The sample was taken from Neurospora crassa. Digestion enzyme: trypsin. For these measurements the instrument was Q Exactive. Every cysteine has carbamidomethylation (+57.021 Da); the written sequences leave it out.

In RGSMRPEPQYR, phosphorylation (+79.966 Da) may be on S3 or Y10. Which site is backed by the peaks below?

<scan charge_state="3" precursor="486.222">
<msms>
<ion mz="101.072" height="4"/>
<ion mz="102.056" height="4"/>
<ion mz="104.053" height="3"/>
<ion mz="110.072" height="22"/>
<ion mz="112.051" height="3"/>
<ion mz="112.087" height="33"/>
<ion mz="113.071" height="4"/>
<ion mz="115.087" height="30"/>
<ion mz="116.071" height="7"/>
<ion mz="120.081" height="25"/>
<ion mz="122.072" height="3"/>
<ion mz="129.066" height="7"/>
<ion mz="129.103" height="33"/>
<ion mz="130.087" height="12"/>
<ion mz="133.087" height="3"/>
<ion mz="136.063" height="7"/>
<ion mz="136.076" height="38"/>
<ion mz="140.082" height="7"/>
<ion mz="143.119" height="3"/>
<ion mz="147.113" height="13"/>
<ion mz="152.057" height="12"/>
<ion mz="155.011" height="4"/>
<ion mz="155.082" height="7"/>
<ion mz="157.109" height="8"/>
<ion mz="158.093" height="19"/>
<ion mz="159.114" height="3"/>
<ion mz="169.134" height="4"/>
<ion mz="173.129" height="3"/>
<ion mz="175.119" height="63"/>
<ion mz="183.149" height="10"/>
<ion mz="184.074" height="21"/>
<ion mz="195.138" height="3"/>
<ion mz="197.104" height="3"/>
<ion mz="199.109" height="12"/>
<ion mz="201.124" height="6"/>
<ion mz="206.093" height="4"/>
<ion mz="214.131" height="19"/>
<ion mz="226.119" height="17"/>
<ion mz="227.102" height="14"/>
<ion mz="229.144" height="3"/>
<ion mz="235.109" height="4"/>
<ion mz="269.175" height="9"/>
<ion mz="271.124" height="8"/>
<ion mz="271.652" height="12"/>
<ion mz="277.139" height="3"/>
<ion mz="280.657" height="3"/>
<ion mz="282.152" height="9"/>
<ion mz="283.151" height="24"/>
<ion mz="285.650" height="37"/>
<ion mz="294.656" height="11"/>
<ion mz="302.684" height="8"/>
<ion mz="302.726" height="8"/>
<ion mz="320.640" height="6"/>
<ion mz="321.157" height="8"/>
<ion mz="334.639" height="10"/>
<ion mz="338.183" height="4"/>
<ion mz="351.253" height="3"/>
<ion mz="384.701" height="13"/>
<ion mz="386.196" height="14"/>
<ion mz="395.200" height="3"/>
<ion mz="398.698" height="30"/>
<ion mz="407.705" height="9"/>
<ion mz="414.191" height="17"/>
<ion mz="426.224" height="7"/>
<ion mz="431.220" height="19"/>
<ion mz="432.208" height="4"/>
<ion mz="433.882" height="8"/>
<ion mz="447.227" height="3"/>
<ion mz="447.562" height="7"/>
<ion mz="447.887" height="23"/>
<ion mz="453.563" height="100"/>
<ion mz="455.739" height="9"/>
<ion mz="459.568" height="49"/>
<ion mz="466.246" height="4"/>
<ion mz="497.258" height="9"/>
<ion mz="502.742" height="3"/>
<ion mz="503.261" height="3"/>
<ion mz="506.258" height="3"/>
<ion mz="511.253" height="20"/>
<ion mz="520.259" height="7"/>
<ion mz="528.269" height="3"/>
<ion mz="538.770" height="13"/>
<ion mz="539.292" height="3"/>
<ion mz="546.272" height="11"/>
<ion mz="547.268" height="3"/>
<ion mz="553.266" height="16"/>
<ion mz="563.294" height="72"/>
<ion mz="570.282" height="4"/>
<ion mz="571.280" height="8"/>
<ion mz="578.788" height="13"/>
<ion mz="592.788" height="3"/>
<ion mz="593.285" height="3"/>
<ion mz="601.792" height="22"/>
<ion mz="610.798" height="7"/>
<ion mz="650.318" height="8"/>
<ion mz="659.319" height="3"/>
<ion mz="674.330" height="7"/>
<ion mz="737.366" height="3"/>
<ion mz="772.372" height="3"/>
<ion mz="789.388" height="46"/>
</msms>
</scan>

When tested against y_8(2+) at 538.770, y_4 at 563.294 and y_6 at 789.388, the placement at S3 holds and the placement at Y10 does not. RGS[Phospho]MRPEPQYR, with S3 as the site.

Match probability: 99%
Fragment ions:
ion	m/z
imm. Q	101.07
imm. E	102.06
imm. M	104.05
imm. R-NH3	112.09
imm. Y	136.08
y_1-H2O	157.11
y_1-NH3	158.09
y_1	175.12
b_2-NH3	197.10
int. PE-CO	199.11
b_2	214.13
int. PQ	226.12
int. PE	227.10
y_4(2+)	282.15
b_3-H3PO4	283.15
b_5-H3PO4(2+)	285.65
y_2-NH3	321.16
b_5(2+)	334.64
y_2	338.18
y_6-H2O(2+)	386.20
y_6(2+)	395.20
b_7-H3PO4(2+)	398.70
b_4-H3PO4	414.19
b_8-H3PO4(2+)	447.23
precursor-H3PO4(3+)	453.56
y_3	466.25
b_9-H3PO4(2+)	511.25
y_8(2+)	538.77
y_4-NH3	546.27
y_4	563.29
b_10-H3PO4(2+)	592.79
b_10-H3PO4(2+) 13C	593.29
y_10-H3PO4(2+)	601.79
y_5-H2O	674.33
y_6-NH3	772.37
y_6	789.39